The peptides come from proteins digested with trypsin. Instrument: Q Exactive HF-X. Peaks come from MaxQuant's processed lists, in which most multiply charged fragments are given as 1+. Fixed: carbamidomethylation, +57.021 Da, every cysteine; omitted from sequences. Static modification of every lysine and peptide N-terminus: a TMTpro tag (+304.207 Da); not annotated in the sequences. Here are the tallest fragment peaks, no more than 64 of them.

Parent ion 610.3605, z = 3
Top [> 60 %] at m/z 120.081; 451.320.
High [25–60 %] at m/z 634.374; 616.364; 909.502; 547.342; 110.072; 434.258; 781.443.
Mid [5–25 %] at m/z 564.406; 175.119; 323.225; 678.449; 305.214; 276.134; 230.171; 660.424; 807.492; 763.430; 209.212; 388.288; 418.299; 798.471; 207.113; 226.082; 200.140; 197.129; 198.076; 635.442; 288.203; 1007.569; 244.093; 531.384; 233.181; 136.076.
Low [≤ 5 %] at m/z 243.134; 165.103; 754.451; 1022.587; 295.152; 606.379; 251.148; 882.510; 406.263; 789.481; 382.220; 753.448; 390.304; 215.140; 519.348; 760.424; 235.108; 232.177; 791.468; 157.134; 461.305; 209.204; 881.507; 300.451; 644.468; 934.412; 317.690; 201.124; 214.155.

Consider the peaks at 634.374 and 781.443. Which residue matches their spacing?
Observed difference: 147.069. Matching residue: phenylalanine (F). Residue mass: 147.068.

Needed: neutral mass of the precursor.
1828.060 Da; that is (m/z − 1.00728) times 3.

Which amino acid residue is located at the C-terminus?
K (lysine).

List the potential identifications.
EISFQIENIK
Estimated probability: 0.99

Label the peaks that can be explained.
120.081 is imm F, 201.124 is internal IS, 207.113 is internal SF-CO, 215.140 is internal IE-CO, 226.082 is internal EN-H2O, 235.108 is internal SF, 243.134 is internal IE, 244.093 is internal EN, 276.134 is internal FQ, 305.214 is cleaved tag, 406.263 is a1, 434.258 is b1, 451.320 is y1, 519.348 is a2, 547.342 is b2, 564.406 is y2, 606.379 is a3, 616.364 is b3-H2O, 634.374 is b3, 678.449 is y3, 753.448 is a4, 763.430 is b4-H2O, 781.443 is b4, 789.481 is y4-H2O, 807.492 is y4, 881.507 is a5, 909.502 is b5, 1022.587 is b6

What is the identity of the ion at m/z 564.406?
m/z 564.406 = y2; the last 2 residues (IK), charge 1+.

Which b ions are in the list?
b1, b2, b3, b4, b5 and b6.

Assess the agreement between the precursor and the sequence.
The calculated m/z comes out at 610.3603, for an error of +0.3 ppm.

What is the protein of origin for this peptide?
Collagen alpha-6(VI) chain (COL6A6, A6NMZ7), residues 1062 to 1071.